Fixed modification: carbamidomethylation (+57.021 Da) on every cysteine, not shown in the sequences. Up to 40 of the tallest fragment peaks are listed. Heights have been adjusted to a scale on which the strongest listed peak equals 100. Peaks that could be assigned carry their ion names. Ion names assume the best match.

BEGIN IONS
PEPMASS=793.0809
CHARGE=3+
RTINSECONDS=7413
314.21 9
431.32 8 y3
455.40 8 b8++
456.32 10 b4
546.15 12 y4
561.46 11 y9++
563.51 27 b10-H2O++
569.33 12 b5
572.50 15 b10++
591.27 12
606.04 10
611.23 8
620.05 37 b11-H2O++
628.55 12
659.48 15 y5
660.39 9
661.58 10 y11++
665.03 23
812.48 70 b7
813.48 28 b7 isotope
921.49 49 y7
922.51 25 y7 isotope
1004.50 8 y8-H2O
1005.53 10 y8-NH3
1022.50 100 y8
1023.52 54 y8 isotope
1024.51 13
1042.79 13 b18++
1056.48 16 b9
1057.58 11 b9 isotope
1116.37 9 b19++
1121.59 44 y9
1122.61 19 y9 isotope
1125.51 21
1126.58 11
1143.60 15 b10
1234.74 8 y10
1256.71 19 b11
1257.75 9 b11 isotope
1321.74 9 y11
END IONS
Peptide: RAEVLNEPFSLVTFDIDHFK
Conf.: 99%
PTMs: none
Calculated mass: 2376.2114 Da
Precursor error: +4.0 ppm
Intensity explained: 84%
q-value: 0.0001
Protein: diguanylate cyclase (B9G79_14755, A0A1Z3NB86)
Neutral mass: 2376.221 Da

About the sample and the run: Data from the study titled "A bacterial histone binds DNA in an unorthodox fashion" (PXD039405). Conditions of this sample: organism: Bdellovibrio bacteriovorus; material: cells; extract: sucrose gradient top fraction (soluble cytosolic proteins); method: LTQ Orbitrap Velos, CID, 120 min stepped gradient. Digested with trypsin. The fragmentation method was CID. Fragment masses are of low resolution, good to about 0.5 m/z.